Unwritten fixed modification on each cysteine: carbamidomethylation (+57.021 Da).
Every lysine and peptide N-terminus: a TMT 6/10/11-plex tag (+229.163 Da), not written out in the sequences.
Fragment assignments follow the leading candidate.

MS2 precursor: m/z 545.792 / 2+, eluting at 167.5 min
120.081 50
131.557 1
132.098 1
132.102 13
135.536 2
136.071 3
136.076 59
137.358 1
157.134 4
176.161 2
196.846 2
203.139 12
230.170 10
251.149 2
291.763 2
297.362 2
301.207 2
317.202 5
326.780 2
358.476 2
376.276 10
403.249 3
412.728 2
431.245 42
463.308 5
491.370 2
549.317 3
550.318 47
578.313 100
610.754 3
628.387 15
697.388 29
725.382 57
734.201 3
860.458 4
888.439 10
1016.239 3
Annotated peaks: {"y1 +I": 132.10, "y2 +A": 203.14, "b1 +S": 317.20, "b2 +N": 431.25, "b3 +F": 578.31, "b4 +F": 725.38, "b5 +Y": 888.44, "a2": 403.25, "a3": 550.32, "a4": 697.39, "immonium F": 120.08, "immonium Y": 136.08, "intact tag": 230.17}
Candidates: {"SNFFYAI": "high, 98%"}
Modifications: only the fixed ones
Formula: C51[13C]4H76N9[15N]O13
Monoisotopic mass: 1089.5698 Da
Cleavages seen: 6 of 6
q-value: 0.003
Specificity: one end was not made by the enzyme

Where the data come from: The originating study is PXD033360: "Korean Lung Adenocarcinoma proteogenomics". The sample was prepared from Homo sapiens. Sample conditions: material: lung tissue; clinical group: never-smoker lung adenocarcinoma without EGFR or ALK alteration; extract: tryptic peptides, high-pH reversed-phase fraction, global proteome; fraction: 12. The digestion used trypsin. Spectra were acquired by HCD fragmentation; the instrument was Q Exactive.